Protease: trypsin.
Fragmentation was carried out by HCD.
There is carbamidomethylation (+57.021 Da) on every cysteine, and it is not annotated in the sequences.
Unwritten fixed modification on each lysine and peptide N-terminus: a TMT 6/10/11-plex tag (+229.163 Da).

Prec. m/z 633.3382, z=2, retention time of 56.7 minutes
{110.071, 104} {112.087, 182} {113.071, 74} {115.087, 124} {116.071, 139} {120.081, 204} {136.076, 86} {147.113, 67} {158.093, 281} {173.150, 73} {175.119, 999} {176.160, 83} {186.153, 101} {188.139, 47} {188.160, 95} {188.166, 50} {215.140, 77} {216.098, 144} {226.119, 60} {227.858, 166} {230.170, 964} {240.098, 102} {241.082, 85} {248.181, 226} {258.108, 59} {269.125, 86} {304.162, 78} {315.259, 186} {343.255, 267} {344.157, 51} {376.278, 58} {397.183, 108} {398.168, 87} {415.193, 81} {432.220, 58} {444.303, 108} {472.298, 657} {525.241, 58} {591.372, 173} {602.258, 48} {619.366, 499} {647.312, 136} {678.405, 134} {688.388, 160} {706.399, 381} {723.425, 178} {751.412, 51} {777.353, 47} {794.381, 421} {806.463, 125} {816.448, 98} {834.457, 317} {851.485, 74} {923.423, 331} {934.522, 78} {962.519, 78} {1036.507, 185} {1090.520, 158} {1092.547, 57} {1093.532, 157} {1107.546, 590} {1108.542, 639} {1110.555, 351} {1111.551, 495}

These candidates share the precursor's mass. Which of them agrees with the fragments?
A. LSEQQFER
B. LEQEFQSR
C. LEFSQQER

Select C (LEFSQQER). The counts of b and y ions that match are 5 for A, 5 for B and 12 for C.

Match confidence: secure
Ions assigned:
immonium R-NH3: 112.087
immonium F: 120.081
y1-NH3: 158.093
y1: 175.119
internal-SQ: 216.098
tag ion: 230.170
internal-QE-H2O: 240.098
internal-QE: 258.108
y2: 304.162
a1: 315.259
b1: 343.255
internal-SQQ: 344.157
y3-NH3: 415.193
y3: 432.220
a2: 444.303
b2: 472.298
a3: 591.372
b3: 619.366
y5: 647.312
a4: 678.405
b4-H2O: 688.388
b4: 706.399
y6-NH3: 777.353
y6: 794.381
a5: 806.463
b5-H2O: 816.448
b5: 834.457
y7: 923.423
a6: 934.522
b6: 962.519